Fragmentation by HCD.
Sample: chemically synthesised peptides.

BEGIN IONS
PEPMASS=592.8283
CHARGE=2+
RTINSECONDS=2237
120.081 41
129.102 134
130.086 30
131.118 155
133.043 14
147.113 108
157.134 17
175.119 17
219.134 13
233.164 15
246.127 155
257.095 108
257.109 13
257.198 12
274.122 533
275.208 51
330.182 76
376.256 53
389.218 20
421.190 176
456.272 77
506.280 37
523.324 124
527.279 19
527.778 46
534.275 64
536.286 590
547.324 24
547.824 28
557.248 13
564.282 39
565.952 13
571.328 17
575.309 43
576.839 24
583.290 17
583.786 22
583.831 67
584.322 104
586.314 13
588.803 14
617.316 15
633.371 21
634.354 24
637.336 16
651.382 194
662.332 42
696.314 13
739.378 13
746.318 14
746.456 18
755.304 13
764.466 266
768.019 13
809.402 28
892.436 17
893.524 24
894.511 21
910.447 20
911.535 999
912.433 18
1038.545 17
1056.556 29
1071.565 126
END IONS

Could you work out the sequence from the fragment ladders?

From precursor m/z 592.8283 and charge 2+, the neutral mass comes to 1183.642 Da.

y series | from C-terminus | start H2O + H+ (19.018):
y1 147.113: +128.095 = K
y2 275.208: +128.095 = K
y3 376.256: +101.048 = T
y4 523.324: +147.068 = F
y5 651.382: +128.058 = Q
y6 764.466: +113.084 = L/I
y7 911.535: +147.069 = F
y8 1071.565: +160.030 = C(+57.02)
Last y ion to whole peptide (MH+): 113.08 = L/I

Stepping through the b ions from the N-terminus, beginning from a proton (1.007):
b2 274.122: +273.115 = perhaps C(+57.02) + L/I, or S + W (order unknown)
b3 421.190: +147.068 = F
b4 534.275: +113.085 = L/I
b5 662.332: +128.057 = Q
b6 809.402: +147.070 = F
b7 910.447: +101.045 = T
b8 1038.545: +128.098 = K
Gap between the last b ion and the whole peptide (MH+, less water): 128.09 = K

The peptide matched here is LC(cam)FIQFTKK; its mass is calculated as 1183.642 Da. The mass differences alone cannot distinguish L from I.

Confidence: 99%
Annotation: y7 = 911.535, y8++ = 536.286, b2 = 274.122, y6 = 764.466, y5 = 651.382, b3 = 421.190, a2 = 246.127, y1-H2O = 129.102, y8 = 1071.565, y4 = 523.324, y1 = 147.113, y7++ = 456.272, b4 = 534.275, y3 = 376.256, y2 = 275.208, y8-NH3++ = 527.778, b5 = 662.332, immonium F = 120.081, a4 = 506.280, y1-NH3 = 130.086, b6 = 809.402, y5-NH3 = 634.354, y7-H2O = 893.524, y7-NH3 = 894.511, y5-H2O = 633.371, int FIQ = 389.218, b7 = 910.447, y8-H2O++ = 527.279, y6-H2O = 746.456, b8 = 1038.545, b7-H2O = 892.436, immonium C(cam) = 133.043, y2-H2O = 257.198